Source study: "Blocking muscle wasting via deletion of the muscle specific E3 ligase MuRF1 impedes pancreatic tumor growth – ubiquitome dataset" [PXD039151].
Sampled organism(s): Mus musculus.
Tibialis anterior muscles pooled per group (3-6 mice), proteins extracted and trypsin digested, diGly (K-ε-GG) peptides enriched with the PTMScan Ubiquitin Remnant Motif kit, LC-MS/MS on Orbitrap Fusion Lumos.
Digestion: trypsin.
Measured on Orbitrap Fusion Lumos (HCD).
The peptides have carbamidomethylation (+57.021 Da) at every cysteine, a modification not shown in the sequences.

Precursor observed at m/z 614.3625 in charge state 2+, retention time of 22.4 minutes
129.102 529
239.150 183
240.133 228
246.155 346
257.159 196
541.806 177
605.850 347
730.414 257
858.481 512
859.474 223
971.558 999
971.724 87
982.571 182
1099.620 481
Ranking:
1. KQIQK[+114.0429]LEAR	50%
2. KQLQK[+114.0429]LEAR	50%
Mass alone cannot separate the I and L versions.
Peaks accounted for, assuming the first:
| m/z | ion |
|---|---|
| 239.150 | b2-H2O+ |
| 240.133 | b2-NH3+ |
| 246.155 | y2+ |
| 257.159 | b2+ |
| 541.806 | y8-NH3++ |
| 605.850 | precursor-NH3++ |
| 730.414 | y5+ |
| 858.481 | y6+ |
| 971.558 | y7+ |
| 982.571 | b7+ |
| 1099.620 | y8+ |